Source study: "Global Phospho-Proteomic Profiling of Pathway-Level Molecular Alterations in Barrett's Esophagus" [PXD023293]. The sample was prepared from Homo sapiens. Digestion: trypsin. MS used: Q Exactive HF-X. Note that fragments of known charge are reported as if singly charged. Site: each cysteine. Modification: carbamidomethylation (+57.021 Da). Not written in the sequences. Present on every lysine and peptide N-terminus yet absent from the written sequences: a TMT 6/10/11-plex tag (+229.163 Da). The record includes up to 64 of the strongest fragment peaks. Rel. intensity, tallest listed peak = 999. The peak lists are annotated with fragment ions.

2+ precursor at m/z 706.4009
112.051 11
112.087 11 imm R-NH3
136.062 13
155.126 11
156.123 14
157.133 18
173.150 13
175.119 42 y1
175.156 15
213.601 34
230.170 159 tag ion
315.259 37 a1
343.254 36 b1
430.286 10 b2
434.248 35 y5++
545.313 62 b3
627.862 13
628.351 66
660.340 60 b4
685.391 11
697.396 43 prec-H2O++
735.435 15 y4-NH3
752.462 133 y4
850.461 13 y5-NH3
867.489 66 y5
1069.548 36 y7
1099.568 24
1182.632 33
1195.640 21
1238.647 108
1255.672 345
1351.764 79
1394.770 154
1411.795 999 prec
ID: ISDDKYGR
Assignment confidence: high
Alternatives: none close
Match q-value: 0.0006
Protein: Coatomer subunit delta (ARCN1, P48444)
Protein positions: 305-312
Measured neutral mass: 1410.787 Da
Residues whose order the peaks leave open: K5-G7